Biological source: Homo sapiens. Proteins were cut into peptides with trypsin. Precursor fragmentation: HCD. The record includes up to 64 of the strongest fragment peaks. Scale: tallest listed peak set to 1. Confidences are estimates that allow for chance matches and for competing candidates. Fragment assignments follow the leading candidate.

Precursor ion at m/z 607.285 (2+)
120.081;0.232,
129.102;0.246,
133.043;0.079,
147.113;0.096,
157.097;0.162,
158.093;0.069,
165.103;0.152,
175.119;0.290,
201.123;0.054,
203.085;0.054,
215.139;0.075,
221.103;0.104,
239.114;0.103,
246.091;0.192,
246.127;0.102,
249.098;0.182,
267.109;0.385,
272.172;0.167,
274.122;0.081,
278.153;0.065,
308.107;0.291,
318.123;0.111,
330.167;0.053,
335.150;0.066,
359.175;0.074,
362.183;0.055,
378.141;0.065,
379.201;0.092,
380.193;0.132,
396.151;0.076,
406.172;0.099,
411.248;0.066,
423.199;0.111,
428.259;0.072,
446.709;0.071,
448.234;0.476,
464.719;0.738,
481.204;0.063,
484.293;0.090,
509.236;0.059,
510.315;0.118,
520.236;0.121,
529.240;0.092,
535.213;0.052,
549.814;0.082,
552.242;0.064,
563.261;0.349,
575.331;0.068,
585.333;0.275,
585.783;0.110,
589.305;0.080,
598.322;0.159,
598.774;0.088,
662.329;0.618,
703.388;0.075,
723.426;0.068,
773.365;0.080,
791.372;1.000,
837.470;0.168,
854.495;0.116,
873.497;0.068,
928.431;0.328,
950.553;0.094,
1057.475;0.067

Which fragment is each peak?
175.119: y1, 335.150: y2, 448.234: y3, 563.261: y4, 662.329: y5, 791.372: y6, 928.431: y7, 464.719: y7++, 1057.475: y8, 529.240: y8++, 157.097: b1, 423.199: b3, 552.242: b4, 158.093: y1-NH3, 318.123: y2-NH3, 773.365: y6-H2O, 129.102: a1, 598.774: prec-NH3++, 239.114: internal EH-CO, 246.127: internal LC[+57.0215]-CO, 249.098: internal EH-H2O, 267.109: internal EH, 274.122: internal LC[+57.0215], 378.141: internal EHE-H2O, 396.151: internal EHE, 481.204: internal HEVD, 133.043: immonium C(cam)

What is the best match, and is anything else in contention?
[+43.0058]-LEHEVDLC[+57.0215]R (0.99)

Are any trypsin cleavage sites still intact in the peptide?
None were missed.

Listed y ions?
y1, y2, y3, y4, y5, y6, y7 and y8.

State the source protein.
E3 ubiquitin-protein ligase HUWE1 (HUWE1, Q7Z6Z7), residues 460 to 468.

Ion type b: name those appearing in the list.
b1, b3 and b4.